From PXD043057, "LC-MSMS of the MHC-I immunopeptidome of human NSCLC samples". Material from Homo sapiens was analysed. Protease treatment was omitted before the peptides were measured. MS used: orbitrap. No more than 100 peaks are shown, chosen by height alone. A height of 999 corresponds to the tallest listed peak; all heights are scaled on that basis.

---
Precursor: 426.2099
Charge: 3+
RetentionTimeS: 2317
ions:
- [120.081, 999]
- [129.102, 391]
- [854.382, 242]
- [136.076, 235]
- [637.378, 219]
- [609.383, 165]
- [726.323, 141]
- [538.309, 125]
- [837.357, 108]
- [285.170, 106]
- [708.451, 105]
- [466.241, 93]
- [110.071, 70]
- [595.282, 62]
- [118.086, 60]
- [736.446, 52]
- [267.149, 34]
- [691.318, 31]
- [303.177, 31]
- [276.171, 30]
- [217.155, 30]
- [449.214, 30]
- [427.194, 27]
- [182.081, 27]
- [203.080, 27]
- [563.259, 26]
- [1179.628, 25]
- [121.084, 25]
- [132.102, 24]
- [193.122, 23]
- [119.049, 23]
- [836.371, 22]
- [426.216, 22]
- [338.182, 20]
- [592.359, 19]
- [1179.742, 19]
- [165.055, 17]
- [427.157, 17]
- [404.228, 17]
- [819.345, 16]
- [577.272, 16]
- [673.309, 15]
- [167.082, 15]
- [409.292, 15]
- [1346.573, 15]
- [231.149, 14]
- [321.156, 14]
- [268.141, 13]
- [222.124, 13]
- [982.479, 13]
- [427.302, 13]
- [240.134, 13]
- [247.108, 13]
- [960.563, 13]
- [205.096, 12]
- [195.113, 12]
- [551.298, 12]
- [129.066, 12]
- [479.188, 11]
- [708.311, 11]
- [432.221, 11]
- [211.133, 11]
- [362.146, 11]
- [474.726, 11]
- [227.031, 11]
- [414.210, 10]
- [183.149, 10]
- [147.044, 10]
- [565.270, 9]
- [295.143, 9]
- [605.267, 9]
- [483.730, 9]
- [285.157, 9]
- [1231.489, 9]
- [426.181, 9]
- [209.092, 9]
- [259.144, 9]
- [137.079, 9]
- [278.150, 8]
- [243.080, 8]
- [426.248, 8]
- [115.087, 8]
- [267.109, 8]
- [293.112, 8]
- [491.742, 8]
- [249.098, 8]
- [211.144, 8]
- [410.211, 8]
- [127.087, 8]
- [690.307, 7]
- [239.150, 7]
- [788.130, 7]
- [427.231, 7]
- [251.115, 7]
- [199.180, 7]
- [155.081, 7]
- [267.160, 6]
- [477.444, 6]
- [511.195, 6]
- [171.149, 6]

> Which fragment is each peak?
immonium F = 120.081, immonium F M+1 = 121.084, immonium Y = 136.076, immonium Y M+1 = 137.079, y1+ = 182.081, a2+ = 267.149, internal FK = 276.171, b2+ = 295.143, y2-NH3+ = 321.156, y2+ = 338.182, internal FKQ = 404.228, internal EQR = 414.210, y3-NH3+ = 449.214, y3+ = 466.241, y7++ = 491.742, b4+ = 551.298, y4-H2O+ = 577.272, y4+ = 595.282, y5-H2O+ = 708.311, y5+ = 726.323, y6-H2O+ = 836.371, y6-NH3+ = 837.357, y6+ = 854.382, y7+ = 982.479

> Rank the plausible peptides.
#1 FFKQMEQRY (confidence 99%)

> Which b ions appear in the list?
b2 and b4.